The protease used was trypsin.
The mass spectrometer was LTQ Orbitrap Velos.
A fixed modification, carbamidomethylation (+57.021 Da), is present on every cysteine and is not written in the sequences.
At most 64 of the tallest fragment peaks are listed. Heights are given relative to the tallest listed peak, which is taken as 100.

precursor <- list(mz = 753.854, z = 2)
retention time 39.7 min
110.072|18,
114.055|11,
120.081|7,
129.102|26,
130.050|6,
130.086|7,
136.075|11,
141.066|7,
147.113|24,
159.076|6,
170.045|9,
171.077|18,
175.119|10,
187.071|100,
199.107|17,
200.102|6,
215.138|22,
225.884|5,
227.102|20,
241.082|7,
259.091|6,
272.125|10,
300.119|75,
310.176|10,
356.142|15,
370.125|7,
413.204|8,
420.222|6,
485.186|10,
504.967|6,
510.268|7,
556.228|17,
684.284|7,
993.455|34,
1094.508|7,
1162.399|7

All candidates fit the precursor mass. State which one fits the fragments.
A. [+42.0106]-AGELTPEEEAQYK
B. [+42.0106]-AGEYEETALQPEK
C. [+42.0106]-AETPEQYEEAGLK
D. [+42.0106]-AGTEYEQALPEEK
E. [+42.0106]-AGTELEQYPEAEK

Option A. How many b and y ions match? 8 for A, 4 for B, 2 for C, 4 for D and 5 for E.

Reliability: almost certain
Assignments:
114.055,b1+
129.102,y1-H2O+
130.086,y1-NH3+
136.075,immonium Y
147.113,y1+
171.077,b2+
272.125,a3+
300.119,b3+
310.176,y2+
413.204,b4+
420.222,y3-H2O+
485.186,internal-PEEE
556.228,internal-PEEEA
684.284,internal-PEEEAQ
993.455,y8+
1094.508,y9+